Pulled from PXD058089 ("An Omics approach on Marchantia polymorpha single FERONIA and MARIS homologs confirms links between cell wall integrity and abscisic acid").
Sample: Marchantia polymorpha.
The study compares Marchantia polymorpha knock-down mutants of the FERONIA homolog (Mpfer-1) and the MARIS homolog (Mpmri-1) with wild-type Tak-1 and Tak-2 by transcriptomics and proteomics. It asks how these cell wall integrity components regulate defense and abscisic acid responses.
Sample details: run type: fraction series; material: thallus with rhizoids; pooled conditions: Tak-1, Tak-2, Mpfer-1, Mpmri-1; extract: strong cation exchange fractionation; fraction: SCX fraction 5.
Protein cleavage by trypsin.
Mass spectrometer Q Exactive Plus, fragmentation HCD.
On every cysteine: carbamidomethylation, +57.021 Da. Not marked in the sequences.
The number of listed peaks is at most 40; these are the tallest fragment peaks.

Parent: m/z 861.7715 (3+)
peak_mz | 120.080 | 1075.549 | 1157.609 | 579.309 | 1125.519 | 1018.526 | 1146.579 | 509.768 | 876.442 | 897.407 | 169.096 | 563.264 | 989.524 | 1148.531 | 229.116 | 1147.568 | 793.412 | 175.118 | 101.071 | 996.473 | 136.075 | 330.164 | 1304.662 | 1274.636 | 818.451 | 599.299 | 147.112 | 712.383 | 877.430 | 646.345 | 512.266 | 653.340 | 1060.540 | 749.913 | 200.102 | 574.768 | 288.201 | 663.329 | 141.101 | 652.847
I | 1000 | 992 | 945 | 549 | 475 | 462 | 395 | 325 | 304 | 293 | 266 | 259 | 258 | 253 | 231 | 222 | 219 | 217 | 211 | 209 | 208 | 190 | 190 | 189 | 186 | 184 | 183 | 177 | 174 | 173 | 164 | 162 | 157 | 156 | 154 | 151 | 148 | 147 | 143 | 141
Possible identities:
1) GPPVCSDLAVELAQAGPQFTQELR (0.90)
PTMs: only the fixed ones | Theoretical neutral mass: 2582.2799 Da | Precursor mass error: +4.9 ppm | Matched intensity: 50% | Backbone bonds with an ion: 11 of 23 | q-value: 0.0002 | Residues whose order the peaks leave open: G1-A9, L12-A13, P17-Q18, T20-E22
Fragment matches: {"imm. F": 120.080, "y9": 1075.549, "b11": 1125.519, "y8": 1018.526, "y10": 1146.579, "y8++": 509.768, "b9": 897.407, "int DL": 229.116, "y6": 793.412, "y1": 175.118, "imm. Q": 101.071, "b10": 996.473, "y11": 1274.636, "y5": 646.345, "int AQ": 200.102, "y2": 288.201}